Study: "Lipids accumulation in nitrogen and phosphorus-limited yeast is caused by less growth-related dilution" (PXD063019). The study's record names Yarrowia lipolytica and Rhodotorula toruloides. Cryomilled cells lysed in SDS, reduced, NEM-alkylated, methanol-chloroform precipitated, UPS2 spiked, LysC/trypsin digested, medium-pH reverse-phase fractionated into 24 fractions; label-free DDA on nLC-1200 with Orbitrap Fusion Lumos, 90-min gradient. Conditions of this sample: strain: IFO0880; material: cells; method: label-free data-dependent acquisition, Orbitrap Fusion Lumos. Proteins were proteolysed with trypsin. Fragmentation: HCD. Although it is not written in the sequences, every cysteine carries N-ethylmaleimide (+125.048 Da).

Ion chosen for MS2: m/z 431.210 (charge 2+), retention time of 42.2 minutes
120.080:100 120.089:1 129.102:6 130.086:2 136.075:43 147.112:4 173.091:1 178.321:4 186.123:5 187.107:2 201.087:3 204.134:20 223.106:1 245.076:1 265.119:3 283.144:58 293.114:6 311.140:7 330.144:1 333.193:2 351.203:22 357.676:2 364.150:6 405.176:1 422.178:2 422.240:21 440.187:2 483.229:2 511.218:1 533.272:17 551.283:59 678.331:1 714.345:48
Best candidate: FYEAFGK
Assignment confidence: very strong, 99%
Mods: none
Calculated mass: 860.4069 Da
Share of listed intensity explained: 97%
Cleavages seen: 6 of 6
Neutral mass: 860.405 Da
Fragment matches:
mz,ion
120.080,F immonium
129.102,y1-H2O
130.086,y1-NH3
136.075,Y immonium
147.112,y1
173.091,int EA-CO
186.123,y2-H2O
187.107,y2-NH3
201.087,int EA
204.134,y2
265.119,int YE-CO
283.144,a2
293.114,int YE
311.140,b2
333.193,y3-H2O
351.203,y3
357.676,y6(2+)
364.150,int YEA
405.176,int EAFG
422.240,y4
511.218,b4
533.272,y5-H2O
551.283,y5
714.345,y6